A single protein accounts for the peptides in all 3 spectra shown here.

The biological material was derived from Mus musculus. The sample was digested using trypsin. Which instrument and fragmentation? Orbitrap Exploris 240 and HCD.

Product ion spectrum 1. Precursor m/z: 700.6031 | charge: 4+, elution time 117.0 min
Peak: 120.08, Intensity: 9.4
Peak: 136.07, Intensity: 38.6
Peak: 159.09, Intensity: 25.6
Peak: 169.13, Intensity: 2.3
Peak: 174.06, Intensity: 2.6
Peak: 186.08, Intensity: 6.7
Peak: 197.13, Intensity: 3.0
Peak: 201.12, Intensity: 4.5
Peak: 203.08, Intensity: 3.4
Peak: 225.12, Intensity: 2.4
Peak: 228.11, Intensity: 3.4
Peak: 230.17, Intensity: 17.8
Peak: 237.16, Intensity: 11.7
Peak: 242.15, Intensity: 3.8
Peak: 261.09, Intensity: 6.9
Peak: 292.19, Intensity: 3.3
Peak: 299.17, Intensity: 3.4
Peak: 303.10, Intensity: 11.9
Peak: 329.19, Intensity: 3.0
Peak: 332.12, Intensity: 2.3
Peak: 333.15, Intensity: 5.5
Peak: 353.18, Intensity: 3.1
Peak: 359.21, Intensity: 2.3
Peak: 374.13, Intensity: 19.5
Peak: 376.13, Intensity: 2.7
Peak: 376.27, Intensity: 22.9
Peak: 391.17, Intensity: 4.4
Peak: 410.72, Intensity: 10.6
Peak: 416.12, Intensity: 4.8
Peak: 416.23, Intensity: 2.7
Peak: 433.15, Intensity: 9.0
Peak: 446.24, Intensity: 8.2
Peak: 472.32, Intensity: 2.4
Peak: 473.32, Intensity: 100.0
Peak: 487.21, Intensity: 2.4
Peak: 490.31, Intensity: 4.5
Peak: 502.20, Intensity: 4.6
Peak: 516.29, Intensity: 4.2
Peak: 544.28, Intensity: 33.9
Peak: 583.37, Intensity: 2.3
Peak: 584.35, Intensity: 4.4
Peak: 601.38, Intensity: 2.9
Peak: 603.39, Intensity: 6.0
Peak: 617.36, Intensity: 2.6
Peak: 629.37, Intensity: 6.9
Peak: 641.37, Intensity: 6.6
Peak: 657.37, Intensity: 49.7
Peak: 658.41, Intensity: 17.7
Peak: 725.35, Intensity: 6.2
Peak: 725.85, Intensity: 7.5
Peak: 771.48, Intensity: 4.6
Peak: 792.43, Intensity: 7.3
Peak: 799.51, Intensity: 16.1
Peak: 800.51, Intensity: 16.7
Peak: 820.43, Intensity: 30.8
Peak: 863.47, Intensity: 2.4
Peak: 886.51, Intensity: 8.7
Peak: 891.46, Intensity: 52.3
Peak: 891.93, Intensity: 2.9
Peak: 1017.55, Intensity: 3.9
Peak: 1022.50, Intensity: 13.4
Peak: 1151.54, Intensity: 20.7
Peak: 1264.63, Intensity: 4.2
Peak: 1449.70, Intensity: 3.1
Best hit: (tmt)-EGQLYAMELQGFWMDIGQPK(tmt) (prob. 0.99)
Ions assigned: 473.32 -> y2; 891.46 -> b6; 657.37 -> b4; 136.07 -> Imm-Y; 544.28 -> b3; 820.43 -> b5; 159.09 -> Imm-W; 376.27 -> y1; 1151.54 -> b8; 230.17 -> whole tag; 1022.50 -> b7; 237.16 -> y2++; 120.08 -> Imm-F; 433.15 -> internal-WMD; 886.51 -> y6; 446.24 -> internal-LQGF; 792.43 -> a5; 261.09 -> internal-ME; 629.37 -> a4; 186.08 -> internal-GQ; 641.37 -> y4-NH3; 333.15 -> internal-QGF; 771.48 -> y5; 391.17 -> internal-GFW; 584.35 -> y3-NH3; 1264.63 -> b9; 516.29 -> a3; 1017.55 -> y7; 242.15 -> internal-QL; 299.17 -> internal-GQL; 203.08 -> internal-AM; 1449.70 -> b11; 601.38 -> y3; 416.23 -> b2; 863.47 -> a6; 583.37 -> y3-H2O; 359.21 -> b1; 332.12 -> internal-AME

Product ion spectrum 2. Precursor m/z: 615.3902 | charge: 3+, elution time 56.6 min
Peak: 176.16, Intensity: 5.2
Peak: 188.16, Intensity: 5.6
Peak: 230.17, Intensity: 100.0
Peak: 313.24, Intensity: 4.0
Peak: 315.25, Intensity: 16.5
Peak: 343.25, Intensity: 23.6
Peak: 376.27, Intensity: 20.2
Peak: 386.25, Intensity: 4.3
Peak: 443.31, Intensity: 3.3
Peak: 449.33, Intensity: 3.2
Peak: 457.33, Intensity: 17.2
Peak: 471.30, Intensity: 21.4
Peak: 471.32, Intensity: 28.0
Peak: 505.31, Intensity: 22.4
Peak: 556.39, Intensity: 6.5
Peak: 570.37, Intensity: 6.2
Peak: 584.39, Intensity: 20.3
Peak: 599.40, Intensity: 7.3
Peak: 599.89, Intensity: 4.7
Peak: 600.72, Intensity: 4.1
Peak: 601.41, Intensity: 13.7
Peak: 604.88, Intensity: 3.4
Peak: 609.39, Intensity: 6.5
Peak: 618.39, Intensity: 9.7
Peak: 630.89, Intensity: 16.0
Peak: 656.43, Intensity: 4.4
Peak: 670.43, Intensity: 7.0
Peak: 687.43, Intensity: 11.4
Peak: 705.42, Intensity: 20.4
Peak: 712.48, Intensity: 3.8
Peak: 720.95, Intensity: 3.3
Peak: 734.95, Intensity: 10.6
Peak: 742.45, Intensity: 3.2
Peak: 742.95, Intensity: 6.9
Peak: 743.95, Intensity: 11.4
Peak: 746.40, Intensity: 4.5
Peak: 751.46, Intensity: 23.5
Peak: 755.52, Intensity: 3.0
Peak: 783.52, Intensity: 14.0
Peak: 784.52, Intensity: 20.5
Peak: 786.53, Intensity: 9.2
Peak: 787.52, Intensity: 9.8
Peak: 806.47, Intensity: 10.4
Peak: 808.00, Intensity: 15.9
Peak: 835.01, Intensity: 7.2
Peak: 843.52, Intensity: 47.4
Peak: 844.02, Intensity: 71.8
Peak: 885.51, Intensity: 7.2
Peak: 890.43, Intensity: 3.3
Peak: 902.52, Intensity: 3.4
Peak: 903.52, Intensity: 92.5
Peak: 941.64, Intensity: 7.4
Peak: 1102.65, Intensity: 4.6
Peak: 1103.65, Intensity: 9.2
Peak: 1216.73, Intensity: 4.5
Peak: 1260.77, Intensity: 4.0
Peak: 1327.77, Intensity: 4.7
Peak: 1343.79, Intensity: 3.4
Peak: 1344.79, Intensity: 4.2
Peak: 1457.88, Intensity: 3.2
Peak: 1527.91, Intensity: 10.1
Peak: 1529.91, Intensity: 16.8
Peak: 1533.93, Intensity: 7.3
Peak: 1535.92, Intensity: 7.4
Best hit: (tmt)-IQLK(tmt)PTSIEK(tmt) (prob. 0.99)
Ions assigned: 230.17 -> whole tag; 903.52 -> y6; 471.32 -> b4++; 343.25 -> b1; 751.46 -> y9++; 505.31 -> y2; 471.30 -> b2; 705.42 -> y4; 584.39 -> b3; 376.27 -> y1; 315.25 -> a1; 630.89 -> y7++; 687.43 -> y8++; 734.95 -> b9++; 806.47 -> y5; 618.39 -> y3; 941.64 -> b4; 599.40 -> internal-QLK(tmt); 885.51 -> y6-H2O; 670.43 -> b8++; 742.95 -> y9-NH3++; 556.39 -> a3; 609.39 -> p-H2O+++; 570.37 -> b6++; 1260.77 -> y7; 604.88 -> b7-H2O++; 443.31 -> a2; 742.45 -> y9-H2O++

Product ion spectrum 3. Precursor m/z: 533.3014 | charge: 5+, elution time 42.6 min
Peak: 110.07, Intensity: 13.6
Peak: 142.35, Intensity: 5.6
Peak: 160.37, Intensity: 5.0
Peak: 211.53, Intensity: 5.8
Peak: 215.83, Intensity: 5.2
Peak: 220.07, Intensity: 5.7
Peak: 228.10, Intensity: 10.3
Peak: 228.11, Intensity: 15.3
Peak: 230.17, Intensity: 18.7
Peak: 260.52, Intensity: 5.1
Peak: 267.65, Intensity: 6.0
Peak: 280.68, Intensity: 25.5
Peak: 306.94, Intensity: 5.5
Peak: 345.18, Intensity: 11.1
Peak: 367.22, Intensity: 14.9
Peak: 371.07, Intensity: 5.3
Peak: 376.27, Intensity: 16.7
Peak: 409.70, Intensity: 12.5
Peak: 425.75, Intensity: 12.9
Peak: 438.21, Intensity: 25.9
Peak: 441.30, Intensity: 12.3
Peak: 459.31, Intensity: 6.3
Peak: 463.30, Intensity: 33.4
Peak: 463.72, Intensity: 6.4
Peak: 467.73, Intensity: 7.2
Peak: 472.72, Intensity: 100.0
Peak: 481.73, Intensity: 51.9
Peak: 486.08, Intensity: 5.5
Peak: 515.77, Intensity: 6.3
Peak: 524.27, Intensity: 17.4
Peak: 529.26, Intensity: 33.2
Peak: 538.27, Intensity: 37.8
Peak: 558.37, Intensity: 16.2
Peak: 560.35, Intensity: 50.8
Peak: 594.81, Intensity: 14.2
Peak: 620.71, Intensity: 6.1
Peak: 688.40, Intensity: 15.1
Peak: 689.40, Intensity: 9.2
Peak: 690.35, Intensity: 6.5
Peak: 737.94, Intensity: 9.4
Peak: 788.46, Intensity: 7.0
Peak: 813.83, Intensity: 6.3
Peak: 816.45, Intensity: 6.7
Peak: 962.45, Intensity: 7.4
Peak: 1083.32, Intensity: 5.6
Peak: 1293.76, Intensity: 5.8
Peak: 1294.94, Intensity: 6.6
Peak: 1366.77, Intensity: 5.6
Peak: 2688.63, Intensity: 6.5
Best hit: (tmt)-HHGQEGSILVTK(tmt)VEEPSK(tmt) (prob. 0.98)
Ions assigned: 472.72 -> b7-H2O++; 481.73 -> b7++; 560.35 -> y3; 538.27 -> b8++; 463.30 -> y2; 529.26 -> b8-H2O++; 438.21 -> b6++; 280.68 -> y3++; 230.17 -> whole tag; 376.27 -> y1; 558.37 -> internal-VTK(tmt); 688.40 -> y8++; 367.22 -> b1; 594.81 -> b9++; 110.07 -> Imm-H; 409.70 -> b5++; 441.30 -> internal-TK(tmt)-H2O; 345.18 -> b4++; 737.94 -> y9++; 689.40 -> y4; 962.45 -> b7; 459.31 -> internal-TK(tmt)

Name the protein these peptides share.
Mannose-1-phosphate guanylyltransferase catalytic subunit beta (Gmppb, Q8BTZ7).

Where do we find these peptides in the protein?
HHGQEGSILVTKVEEPSK (126-143), IQLKPTSIEK (186-195), EGQLYAMELQGFWMDIGQPK (204-223).

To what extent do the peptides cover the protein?
The sequence coverage is 48 of 360 residues, equal to 13%.